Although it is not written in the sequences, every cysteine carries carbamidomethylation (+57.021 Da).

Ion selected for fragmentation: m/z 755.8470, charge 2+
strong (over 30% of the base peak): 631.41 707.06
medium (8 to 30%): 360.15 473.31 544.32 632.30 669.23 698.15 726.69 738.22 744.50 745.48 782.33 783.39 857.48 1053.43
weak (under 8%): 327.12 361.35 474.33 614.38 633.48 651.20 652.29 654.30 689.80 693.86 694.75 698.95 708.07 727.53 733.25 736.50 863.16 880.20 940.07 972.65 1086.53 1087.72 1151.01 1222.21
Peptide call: GES(+79.97)ANDILSALANR - almost certain
Theoretical neutral mass: 1509.6825 Da | Precursor mass error: -2.0 ppm | Share of listed intensity explained: 72% | Backbone bonds with an ion: 8 of 13 | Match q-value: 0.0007 | Protein match: Phosphatidylinositol-3-phosphatase SAC1 (SAC1, Q7XZU3) | Measured neutral mass: 1509.679 Da | Order taken from the database: G1-A4, A12-R14
What each peak is:
| m/z | ion |
|---|---|
| 707.06 | precursor-H3PO4^2+ |
| 631.41 | y6 |
| 744.50 | y7 |
| 473.31 | y4 |
| 782.33 | b8-H3PO4 |
| 360.15 | y3 |
| 544.32 | y5 |
| 632.30 | y6 iso1 |
| 1053.43 | b11-H3PO4 |
| 857.48 | y8 |
| 745.48 | y7 iso1 |
| 783.39 | b8-H3PO4 iso1 |
| 669.23 | b7-H3PO4 |
| 1086.53 | y10 |
| 972.65 | y9 |
| 880.20 | b8 |
| 1087.72 | y10 iso1 |
| 474.33 | y4 iso1 |
| 327.12 | b4-H3PO4 |

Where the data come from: The sample under study is from Arabidopsis thaliana. Sample conditions: material: guard cell protoplasts; extract: phosphopeptides (HAMMOC enrichment). Proteins were subjected to digestion with trypsin. The data come from LTQ Orbitrap. Fragment tolerance: 0.5 m/z.